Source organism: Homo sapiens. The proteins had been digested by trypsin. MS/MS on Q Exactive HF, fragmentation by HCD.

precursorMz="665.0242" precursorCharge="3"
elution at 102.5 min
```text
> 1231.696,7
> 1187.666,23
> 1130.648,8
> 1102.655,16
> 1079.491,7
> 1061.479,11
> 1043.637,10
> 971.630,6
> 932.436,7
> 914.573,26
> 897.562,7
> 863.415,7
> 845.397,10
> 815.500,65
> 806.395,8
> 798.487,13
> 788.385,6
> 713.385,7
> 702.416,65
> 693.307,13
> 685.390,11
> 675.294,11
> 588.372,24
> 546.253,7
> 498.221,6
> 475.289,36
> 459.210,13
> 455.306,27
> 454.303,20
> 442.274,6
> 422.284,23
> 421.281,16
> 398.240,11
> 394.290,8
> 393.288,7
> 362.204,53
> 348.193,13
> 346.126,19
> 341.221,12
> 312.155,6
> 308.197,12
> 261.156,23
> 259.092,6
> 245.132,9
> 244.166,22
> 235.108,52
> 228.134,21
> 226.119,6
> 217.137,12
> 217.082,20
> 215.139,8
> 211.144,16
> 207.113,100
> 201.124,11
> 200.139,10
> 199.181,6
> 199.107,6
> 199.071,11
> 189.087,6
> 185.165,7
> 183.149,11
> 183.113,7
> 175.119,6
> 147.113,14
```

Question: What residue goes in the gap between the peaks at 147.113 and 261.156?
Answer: The spacing comes out at 114.043. That corresponds to asparagine (N), residue mass 114.043.

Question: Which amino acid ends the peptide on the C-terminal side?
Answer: Lysine (K).

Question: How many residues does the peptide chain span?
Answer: 18 residues.

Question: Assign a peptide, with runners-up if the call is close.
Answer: SFLSEELGSEVLNLLTNK
Est. probability: 0.99

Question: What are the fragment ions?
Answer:
147.113,y1+
183.113,int(LS-H2O)
189.087,int(SE-CO)
199.071,int(SE-H2O)
200.139,int(LN-CO)
201.124,int(LS)
207.113,a2+
215.139,int(LT)
217.082,int(SE)
228.134,int(LN)
235.108,b2+
259.092,int(EE)
261.156,y2+
341.221,int(LNL)
346.126,int(SEE)
348.193,b3+
362.204,y3+
454.303,int(LNLL)
459.210,int(LSEE)
475.289,y4+
546.253,b5-H2O+
588.372,y5+
675.294,b6-H2O+
685.390,y6-NH3+
693.307,b6+
702.416,y6+
788.385,b7-H2O+
806.395,b7+
815.500,y7+
863.415,b8+
914.573,y8+
932.436,b9-H2O+
1061.479,b10-H2O+
1079.491,b10+
1130.648,y10+
1187.666,y11+

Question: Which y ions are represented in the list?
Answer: y1, y2, y3, y4, y5, y6, y7, y8, y10 and y11.

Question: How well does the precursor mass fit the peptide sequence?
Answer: The error is +4.6 ppm relative to the theoretical m/z of 665.0211.

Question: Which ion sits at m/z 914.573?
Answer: Ion y8+ is the peak at m/z 914.573: the last 8 residues (VLNLLTNK), charge 1+.